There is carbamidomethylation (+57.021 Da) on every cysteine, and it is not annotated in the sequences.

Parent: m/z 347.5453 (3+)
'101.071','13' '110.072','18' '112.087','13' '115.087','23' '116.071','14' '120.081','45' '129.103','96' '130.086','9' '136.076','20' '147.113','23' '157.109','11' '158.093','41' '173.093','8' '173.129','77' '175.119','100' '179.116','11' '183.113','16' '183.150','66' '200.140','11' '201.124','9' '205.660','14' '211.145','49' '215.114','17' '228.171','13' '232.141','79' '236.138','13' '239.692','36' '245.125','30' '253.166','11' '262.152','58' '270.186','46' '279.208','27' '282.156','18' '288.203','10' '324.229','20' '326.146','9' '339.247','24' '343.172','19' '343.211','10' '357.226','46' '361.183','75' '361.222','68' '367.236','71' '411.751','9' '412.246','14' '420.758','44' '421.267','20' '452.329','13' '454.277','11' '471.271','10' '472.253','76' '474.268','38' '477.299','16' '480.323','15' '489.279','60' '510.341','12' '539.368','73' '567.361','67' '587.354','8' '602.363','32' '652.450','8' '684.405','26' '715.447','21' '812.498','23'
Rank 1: SIRPLLEGR
Probability correct: 99%
Not ruled out: -
PTMs: none
Calculated mass: 1039.6138 Da
Precursor mass error: +0.2 ppm
Explained intensity: 42%
Bonds covered: 8 of 8
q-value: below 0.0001
Taxon: Homo sapiens
Neutral mass: 1039.614 Da
Order not fixed by the main ion series: none
Peak labels: 175.119 y1 | 232.141 y2 | 361.183 y3 | 474.268 y4 | 587.354 y5 | 684.405 y6 | 420.758 y7++ | 477.299 y8++ | 201.124 b2 | 357.226 b3 | 179.116 b3++ | 454.277 b4 | 567.361 b5 | 157.109 y1-H2O | 158.093 y1-NH3 | 215.114 y2-NH3 | 343.172 y3-H2O | 411.751 y7-H2O++ | 412.246 y7-NH3++ | 183.113 b2-H2O | 173.129 a2 | 539.368 a5 | 324.229 internal-PLL | 112.087 immonium R-NH3

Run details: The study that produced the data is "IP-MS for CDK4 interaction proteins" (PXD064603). Source species: Homo sapiens. Digestion: trypsin. Fragmentation by HCD; spectra measured on Orbitrap Fusion Lumos.